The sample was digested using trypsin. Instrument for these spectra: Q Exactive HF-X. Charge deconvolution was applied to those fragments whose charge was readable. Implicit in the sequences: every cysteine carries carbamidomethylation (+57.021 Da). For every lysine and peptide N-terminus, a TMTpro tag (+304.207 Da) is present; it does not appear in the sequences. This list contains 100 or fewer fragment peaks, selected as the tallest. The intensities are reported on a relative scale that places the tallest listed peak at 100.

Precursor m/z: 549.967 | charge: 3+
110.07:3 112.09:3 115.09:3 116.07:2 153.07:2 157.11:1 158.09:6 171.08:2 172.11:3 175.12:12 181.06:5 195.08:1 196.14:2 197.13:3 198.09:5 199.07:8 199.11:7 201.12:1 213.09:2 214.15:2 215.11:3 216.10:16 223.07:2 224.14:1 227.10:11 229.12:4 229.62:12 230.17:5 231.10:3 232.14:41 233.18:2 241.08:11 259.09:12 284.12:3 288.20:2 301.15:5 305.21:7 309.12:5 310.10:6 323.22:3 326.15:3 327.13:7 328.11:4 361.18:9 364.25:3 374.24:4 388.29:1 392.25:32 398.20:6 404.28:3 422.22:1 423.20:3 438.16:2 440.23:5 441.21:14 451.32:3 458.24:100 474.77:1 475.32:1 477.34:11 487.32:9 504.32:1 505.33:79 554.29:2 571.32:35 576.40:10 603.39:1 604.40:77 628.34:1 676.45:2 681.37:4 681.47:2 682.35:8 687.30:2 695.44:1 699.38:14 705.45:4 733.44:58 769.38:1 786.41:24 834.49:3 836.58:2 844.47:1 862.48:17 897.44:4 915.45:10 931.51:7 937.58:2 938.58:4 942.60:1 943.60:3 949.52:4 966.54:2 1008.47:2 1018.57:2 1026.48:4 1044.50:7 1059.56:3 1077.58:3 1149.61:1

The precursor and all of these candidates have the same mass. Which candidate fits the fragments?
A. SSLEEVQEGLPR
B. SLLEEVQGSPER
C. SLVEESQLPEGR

C

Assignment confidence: confident
Explained peaks: 458.24 is y4+ | 505.33 is b2+ | 604.40 is b3+ | 733.44 is b4+ | 232.14 is y2+ | 571.32 is y5+ | 392.25 is b1+ | 786.41 is y7+ | 862.48 is b5+ | 216.10 is internal SQ | 441.21 is y4-NH3+ | 699.38 is y6+ | 175.12 is y1+ | 259.09 is internal EE | 229.62 is y4++ | 227.10 is internal PE | 477.34 is a2+ | 241.08 is internal EE-H2O | 915.45 is y8+ | 576.40 is a3+ | 487.32 is b2-H2O+ | 361.18 is y3+ | 682.35 is y6-NH3+ | 199.11 is internal PE-CO | 1044.50 is y9+ | 931.51 is b6-H2O+ | 305.21 is whole tag | 158.09 is y1-NH3+ | 198.09 is internal SQ-H2O | 440.23 is y4-H2O+ | 949.52 is b6+ | 705.45 is a4+ | 897.44 is y8-H2O+ | 229.12 is internal VE | 1026.48 is y9-H2O+ | 681.37 is y6-H2O+ | 231.10 is internal EE-CO | 1077.58 is b7+ | 364.25 is a1+ | 284.12 is internal PEG | 215.11 is y2-NH3+ | 1059.56 is b7-H2O+ | 112.09 is imm. R-NH3 | 834.49 is a5+ | 554.29 is y5-NH3+ | 769.38 is y7-NH3+ | 201.12 is internal VE-CO | 157.11 is y1-H2O+ | 844.47 is b5-H2O+